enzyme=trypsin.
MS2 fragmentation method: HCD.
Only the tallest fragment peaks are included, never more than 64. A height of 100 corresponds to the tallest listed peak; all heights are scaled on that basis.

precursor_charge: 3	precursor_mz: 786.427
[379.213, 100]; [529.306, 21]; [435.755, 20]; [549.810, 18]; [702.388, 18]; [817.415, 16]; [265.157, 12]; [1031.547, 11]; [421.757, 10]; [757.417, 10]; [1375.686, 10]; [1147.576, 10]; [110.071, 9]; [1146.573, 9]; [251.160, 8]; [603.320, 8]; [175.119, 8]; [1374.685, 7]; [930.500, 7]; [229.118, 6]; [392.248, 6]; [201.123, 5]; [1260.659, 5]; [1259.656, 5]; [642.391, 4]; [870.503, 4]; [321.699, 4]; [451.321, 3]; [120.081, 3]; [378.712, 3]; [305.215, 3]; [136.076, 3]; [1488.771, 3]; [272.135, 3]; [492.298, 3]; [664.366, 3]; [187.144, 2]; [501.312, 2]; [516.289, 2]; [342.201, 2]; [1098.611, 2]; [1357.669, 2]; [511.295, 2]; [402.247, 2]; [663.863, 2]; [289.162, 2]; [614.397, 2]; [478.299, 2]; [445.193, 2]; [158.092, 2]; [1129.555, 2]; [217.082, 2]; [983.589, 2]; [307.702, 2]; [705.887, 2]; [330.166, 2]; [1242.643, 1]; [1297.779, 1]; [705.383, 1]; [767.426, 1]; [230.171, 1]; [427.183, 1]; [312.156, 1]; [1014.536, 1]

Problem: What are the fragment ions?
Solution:
- y1 +R, 175.119
- y2 +N, 289.162
- y3 +L, 402.247
- y4 +N, 516.289
- y5 +S, 603.320
- y6 +V, 702.388
- y7 +D, 817.415
- y8 +I, 930.500
- y9 +T, 1031.547
- y10 +D, 1146.573
- y11 +L, 1259.656
- y12 +D, 1374.685
- b1 +(+304.21)-S, 392.248
- b2 +H, 529.306
- b2^2+, 265.157
- b3 +I, 642.391
- b3^2+, 321.699
- b4 +D, 757.417
- b4^2+, 379.213
- b5 +L, 870.503
- b5^2+, 435.755
- b6 +I, 983.589
- b6^2+, 492.298
- b7 +D, 1098.611
- b7^2+, 549.810
- b9^2+ +LD, 663.863
- y1-NH3, 158.092
- y2-NH3, 272.135
- y10-NH3, 1129.555
- y11-NH3, 1242.643
- y12-NH3, 1357.669
- b2-H2O, 511.295
- b10-H2O^2+, 705.383
- a2, 501.312
- a3, 614.397
- internal ID-CO, 201.123
- internal DT, 217.082
- internal ID, 229.118
- internal LDT-H2O, 312.156
- internal LDT, 330.166
- internal IDL, 342.201
- internal DLDT, 445.193
- imm. H, 110.071
- tag ion, 305.215
- b9^2+ M+1, 664.366
- b10-H2O^2+ M+1, 705.887
- y10 M+1, 1147.576
- y11 M+1, 1260.659
- y12 M+1, 1375.686

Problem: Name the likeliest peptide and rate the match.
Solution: {"(+304.21)-SHIDLIDLDTIDVSNLNR": "99%"}

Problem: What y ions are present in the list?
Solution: y1, y2, y3, y4, y5, y6, y7, y8, y9, y10, y11 and y12.

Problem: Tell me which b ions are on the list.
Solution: b1, b2, b3, b4, b5, b6, b7 and b9.